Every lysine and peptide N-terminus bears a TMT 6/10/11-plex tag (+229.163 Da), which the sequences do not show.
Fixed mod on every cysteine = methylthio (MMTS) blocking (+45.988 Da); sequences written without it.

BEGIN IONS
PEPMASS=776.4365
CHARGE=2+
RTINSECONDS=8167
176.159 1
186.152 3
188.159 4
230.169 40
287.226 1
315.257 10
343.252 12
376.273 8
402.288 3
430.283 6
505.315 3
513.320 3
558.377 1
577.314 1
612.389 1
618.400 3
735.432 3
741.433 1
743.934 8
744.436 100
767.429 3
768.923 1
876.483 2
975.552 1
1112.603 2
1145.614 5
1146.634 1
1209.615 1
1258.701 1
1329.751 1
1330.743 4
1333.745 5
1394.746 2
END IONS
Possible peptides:
1) ISM(ox)VEELEK: 99%
PTMs: oxidation on M3; Calculated monoisotopic mass: 1550.8631 Da; Measured neutral mass: 1550.858 Da; Order not fixed by the main ion series: none
Ion assignments: 230.169 is tag ion, 315.257 is a1, 343.252 is b1, 376.273 is y1, 402.288 is a2, 430.283 is b2, 505.315 is y2, 513.320 is b3-64, 577.314 is b3, 612.389 is b4-64, 618.400 is y3, 741.433 is b5-64, 744.436 is p-64(2+), 767.429 is p-18(2+), 876.483 is y5, 975.552 is y6, 1112.603 is b8-64, 1145.614 is y8-64, 1209.615 is y8

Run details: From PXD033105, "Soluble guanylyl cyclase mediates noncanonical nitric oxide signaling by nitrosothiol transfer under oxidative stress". Organisms in this study: Mus musculus and Rattus norvegicus. The protease here was trypsin. Spectrometer: Q Exactive HF.